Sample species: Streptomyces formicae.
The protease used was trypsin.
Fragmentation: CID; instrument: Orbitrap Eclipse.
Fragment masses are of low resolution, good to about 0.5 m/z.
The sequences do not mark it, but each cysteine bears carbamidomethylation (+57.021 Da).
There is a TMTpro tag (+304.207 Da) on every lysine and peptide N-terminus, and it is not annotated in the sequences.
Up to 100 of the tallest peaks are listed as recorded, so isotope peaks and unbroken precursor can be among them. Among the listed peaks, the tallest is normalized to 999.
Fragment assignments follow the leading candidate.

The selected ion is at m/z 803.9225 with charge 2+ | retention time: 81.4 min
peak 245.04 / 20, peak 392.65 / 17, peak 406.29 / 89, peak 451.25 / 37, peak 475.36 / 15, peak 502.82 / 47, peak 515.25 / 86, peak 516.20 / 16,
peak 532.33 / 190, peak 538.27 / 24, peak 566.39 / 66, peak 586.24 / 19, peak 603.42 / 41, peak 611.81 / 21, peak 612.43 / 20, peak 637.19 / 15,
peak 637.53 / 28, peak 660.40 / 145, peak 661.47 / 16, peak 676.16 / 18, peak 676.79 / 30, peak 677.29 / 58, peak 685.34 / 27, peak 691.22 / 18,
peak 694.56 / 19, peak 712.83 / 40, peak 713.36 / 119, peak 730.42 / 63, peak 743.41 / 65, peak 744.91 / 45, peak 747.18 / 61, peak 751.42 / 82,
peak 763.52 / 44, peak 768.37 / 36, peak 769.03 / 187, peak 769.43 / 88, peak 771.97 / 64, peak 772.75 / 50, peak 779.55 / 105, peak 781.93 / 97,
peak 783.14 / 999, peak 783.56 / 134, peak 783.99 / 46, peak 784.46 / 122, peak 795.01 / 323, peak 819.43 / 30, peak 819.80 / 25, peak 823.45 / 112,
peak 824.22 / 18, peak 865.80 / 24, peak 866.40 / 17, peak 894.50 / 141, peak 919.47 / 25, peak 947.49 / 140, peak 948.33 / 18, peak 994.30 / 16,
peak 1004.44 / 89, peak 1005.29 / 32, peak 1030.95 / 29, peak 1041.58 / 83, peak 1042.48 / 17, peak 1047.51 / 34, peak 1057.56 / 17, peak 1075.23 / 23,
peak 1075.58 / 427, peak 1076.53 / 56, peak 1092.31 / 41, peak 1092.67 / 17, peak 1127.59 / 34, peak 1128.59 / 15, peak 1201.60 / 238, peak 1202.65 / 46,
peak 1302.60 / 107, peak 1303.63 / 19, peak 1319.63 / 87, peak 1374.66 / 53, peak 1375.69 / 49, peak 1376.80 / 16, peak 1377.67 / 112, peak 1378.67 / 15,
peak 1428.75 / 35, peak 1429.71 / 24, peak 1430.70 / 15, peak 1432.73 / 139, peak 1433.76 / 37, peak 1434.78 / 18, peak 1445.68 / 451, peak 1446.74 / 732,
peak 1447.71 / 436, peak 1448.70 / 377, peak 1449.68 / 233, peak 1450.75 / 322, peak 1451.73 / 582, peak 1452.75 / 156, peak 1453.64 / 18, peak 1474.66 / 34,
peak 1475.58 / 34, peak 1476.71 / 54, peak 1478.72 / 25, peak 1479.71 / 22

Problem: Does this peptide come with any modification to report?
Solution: The answer is no.

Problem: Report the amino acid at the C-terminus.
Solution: Arginine (R).

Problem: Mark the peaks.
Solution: b1 (406.29) | y4-17 (515.25) | y4-17+i (516.20) | y4 (532.33) | a2 (538.27) | b2 (566.39) | y5 (603.42) | y6 (660.40) | y6+i (661.47) | a3 (685.34) | b3 (713.36) | b4 (784.46) | precursor-18^2 (795.01) | y7 (823.45) | y8 (894.50) | a5 (919.47) | b5 (947.49) | b5+i (948.33) | b6 (1004.44) | b6+i (1005.29) | y9 (1041.58) | y9+i (1042.48) | a7 (1047.51) | b7-18 (1057.56) | b7 (1075.58) | b7+i (1076.53) | y10 (1201.60) | y10+i (1202.65) | b9 (1319.63) | b10 (1432.73) | b10+i (1433.76)

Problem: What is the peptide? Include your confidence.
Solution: TCFAYGAPFLR (99%)

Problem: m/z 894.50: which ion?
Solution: The signal at m/z 894.50 is annotated y8: the last 8 residues (AYGAPFLR), charge 1+.

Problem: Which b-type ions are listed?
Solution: b1, b2, b3, b4, b5, b6, b7, b9 and b10.

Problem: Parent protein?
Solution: DUF4232 domain-containing protein (KY5_4549c, A0A291QDJ1), residues 73 to 83.